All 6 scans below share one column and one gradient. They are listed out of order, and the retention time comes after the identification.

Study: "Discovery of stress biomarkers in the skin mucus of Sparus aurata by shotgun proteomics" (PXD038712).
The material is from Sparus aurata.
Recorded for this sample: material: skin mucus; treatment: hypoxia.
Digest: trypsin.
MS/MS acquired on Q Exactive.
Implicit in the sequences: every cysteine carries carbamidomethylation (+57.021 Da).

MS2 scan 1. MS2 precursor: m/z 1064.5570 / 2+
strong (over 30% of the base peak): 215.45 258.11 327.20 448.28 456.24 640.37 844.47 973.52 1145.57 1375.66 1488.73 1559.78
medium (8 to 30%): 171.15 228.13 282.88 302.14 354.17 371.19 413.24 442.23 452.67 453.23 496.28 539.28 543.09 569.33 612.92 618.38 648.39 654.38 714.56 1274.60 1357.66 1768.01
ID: VVQELALTEGDEPEGITSIK
Conf.: near certain, 99%
Interpreted peaks: 844.47 (y8), 1145.57 (y11), 1375.66 (y13), 1559.78 (y15), 448.28 (y4), 456.24 (b4), 1488.73 (y14), 258.11 (int. QE), 640.37 (b6), 327.20 (b3), 973.52 (y9), 618.38 (y6), 1274.60 (y12), 371.19 (int. QEL), 228.13 (int. VQ), 1357.66 (y13-18), 442.23 (int. QELA), 569.33 (b5), 171.15 (a2)
RT: 98.0 min

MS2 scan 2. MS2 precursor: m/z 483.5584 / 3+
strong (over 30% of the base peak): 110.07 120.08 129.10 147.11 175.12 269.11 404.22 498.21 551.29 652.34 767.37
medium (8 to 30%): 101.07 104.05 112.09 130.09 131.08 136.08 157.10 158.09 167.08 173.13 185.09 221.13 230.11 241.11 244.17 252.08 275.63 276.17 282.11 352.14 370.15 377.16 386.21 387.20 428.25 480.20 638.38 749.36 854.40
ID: MHTQPSDTFQTR
Conf.: near certain, 99%
Interpreted peaks: 120.08 (imm(F)), 404.22 (y3), 269.11 (b2), 767.37 (y6), 498.21 (b4), 652.34 (y5), 551.29 (y4), 175.12 (y1), 110.07 (imm(H)), 276.17 (y2), 480.20 (b4-18), 104.05 (imm(M)), 101.07 (imm(Q)), 370.15 (b3), 352.14 (b3-18), 387.20 (y3-17), 854.40 (y7), 157.10 (int. PS-28), 749.36 (y6-18), 158.09 (y1-17), 167.08 (int. PS-18), 185.09 (int. PS), 386.21 (y3-18), 230.11 (int. TQ), 241.11 (a2), 112.09 (imm(R-17))
RT: 22.4 min

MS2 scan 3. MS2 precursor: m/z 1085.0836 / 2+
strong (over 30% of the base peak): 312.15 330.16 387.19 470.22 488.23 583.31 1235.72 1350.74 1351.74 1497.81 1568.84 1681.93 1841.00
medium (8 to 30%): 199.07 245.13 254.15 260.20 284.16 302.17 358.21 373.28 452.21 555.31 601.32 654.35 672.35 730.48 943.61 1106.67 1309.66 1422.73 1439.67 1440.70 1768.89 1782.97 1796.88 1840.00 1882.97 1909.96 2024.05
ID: [Acetyl]-SSLGTLAFDEYGRPFIIIK
Conf.: near certain, 99%
Interpreted peaks: 470.22 (b5-18), 1568.84 (y13), 583.31 (b6-18), 387.19 (b4), 1497.81 (y12), 330.16 (b3), 488.23 (b5), 1351.74 (y11 iso1), 312.15 (b3-18), 1350.74 (y11), 1235.72 (y10), 1841.00 (y16 iso1), 1681.93 (y14), 260.20 (y2), 1106.67 (y9), 601.32 (b6), 199.07 (b2-18), 1840.00 (y16), 943.61 (y8), 302.17 (a3), 1439.67 (b13), 672.35 (b7), 1909.96 (b17), 373.28 (y3), 730.48 (y6), 654.35 (b7-18), 1796.88 (b16), 358.21 (int. PFI), 245.13 (int. PF), 1782.97 (y15), 1768.89 (a16)
RT: 144.4 min

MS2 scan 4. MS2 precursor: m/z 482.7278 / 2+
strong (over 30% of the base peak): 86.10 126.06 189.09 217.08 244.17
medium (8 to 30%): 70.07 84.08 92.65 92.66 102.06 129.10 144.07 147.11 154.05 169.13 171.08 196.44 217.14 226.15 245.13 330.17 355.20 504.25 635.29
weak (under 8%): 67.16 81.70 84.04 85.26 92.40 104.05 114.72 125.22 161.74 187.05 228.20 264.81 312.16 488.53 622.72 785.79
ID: SELMMEPK
Conf.: near certain, 99%
Interpreted peaks: 244.17 (y2), 189.09 (a2), 217.08 (b2), 86.10 (imm(L/I)), 245.13 (int. LM), 70.07 (imm(P)), 226.15 (y2-18), 355.20 (y3-18), 129.10 (y1-18), 147.11 (y1), 84.08 (imm(K-17)), 330.17 (b3), 102.06 (imm(E)), 217.14 (int. LM-28), 635.29 (y5), 504.25 (y4), 84.04 (imm(E-18)), 104.05 (imm(M)), 312.16 (b3-18)
RT: 39.0 min

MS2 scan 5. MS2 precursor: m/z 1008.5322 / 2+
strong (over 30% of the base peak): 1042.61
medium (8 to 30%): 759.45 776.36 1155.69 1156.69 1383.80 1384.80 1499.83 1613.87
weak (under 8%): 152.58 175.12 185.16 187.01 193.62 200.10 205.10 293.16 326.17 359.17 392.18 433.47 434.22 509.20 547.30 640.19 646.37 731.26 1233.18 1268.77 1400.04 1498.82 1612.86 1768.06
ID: FGAQNDDLLPSVLVLMQR
Conf.: near certain, 99%
Interpreted peaks: 1042.61 (y9), 1156.69 (y10 iso1), 1155.69 (y10), 1384.80 (y12 iso1), 1383.80 (y12), 759.45 (y6), 1613.87 (y14 iso1), 205.10 (b2), 547.30 (y4), 1498.82 (y13), 1612.86 (y14), 731.26 (b7-17), 1268.77 (y11), 646.37 (y5), 200.10 (int. AQ), 175.12 (y1), 434.22 (y3)
RT: 144.4 min

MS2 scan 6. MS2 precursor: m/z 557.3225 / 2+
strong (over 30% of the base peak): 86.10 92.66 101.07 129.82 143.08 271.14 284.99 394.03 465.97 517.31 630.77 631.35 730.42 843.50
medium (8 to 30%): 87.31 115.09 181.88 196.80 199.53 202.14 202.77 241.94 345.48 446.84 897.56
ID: AAQIVNQLTR
Conf.: near certain, 99%
Interpreted peaks: 730.42 (y6), 101.07 (imm(Q)), 631.35 (y5), 271.14 (b3), 86.10 (imm(L/I)), 843.50 (y7), 143.08 (b2), 517.31 (y4), 115.09 (a2)
RT: 42.9 min